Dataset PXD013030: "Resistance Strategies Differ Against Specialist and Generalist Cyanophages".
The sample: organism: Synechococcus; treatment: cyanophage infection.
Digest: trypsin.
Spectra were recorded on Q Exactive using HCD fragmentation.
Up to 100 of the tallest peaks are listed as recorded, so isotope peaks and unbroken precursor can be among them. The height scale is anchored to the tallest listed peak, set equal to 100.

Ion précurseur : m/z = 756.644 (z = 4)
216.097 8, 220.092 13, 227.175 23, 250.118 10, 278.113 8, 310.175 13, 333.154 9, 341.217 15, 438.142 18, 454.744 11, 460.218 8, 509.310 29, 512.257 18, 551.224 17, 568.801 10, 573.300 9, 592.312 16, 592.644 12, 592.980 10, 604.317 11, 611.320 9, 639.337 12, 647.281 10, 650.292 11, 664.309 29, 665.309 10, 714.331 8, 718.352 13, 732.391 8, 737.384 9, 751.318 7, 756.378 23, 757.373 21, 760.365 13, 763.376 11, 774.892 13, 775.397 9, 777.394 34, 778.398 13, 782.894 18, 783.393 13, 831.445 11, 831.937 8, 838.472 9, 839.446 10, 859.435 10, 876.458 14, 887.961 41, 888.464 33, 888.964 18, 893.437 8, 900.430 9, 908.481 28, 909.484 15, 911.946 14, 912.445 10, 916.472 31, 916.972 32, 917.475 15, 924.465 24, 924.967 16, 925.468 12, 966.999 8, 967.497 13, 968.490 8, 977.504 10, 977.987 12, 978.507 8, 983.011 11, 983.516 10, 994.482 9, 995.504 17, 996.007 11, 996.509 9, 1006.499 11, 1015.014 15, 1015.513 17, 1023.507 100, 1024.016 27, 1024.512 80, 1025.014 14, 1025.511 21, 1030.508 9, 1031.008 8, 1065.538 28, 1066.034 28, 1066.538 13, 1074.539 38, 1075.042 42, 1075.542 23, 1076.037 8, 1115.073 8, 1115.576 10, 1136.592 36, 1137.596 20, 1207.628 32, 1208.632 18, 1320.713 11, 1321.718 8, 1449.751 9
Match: LINYC(+57.02)LVTGGTGPLDELAINGQK(+58.01)EVYK (confidence 35%)
Labelled peaks: y2 = 310.175, y8 = 1023.507, y8++ = 512.257, y9 = 1136.592, y9++ = 568.801, y10 = 1207.628, y10++ = 604.317, y11 = 1320.713, y12 = 1449.751, y13++ = 782.894, y15++ = 887.961, y15+++ = 592.312, y16++ = 916.472, y16+++ = 611.320, y17++ = 966.999, y18++ = 995.504, y20++ = 1074.539, b2 = 227.175, b3 = 341.217, b5 = 664.309, b6 = 777.394, b7 = 876.458, b8 = 977.504, y19-H2O++ = 1015.014, y20-H2O++ = 1065.538, y21-H2O++ = 1115.073, b5-NH3 = 647.281, b6-NH3 = 760.365, b7-NH3 = 859.435, int TGG = 216.097, int NY-CO = 250.118, int NY = 278.113, int NYC(+57.02) = 438.142, int INYC(+57.02) = 551.224, int PLDELA = 639.337, y15+++ iso1 = 592.644, y15+++ iso2 = 592.980, b5 iso1 = 665.309, b6 iso1 = 778.398, y13++ iso1 = 783.393, y15++ iso1 = 888.464, y15++ iso2 = 888.964, y16++ iso1 = 916.972, y16++ iso2 = 917.475, y17++ iso1 = 967.497, b8 iso1 = 978.507, y18++ iso1 = 996.007, y18++ iso2 = 996.509, y19-H2O++ iso1 = 1015.513, y8 iso1 = 1024.512, y8 iso2 = 1025.511, y20-H2O++ iso1 = 1066.034, y20-H2O++ iso2 = 1066.538, y20++ iso1 = 1075.042, y20++ iso2 = 1075.542, y20++ iso3 = 1076.037, y21-H2O++ iso1 = 1115.576, y9 iso1 = 1137.596, y10 iso1 = 1208.632, y11 iso1 = 1321.718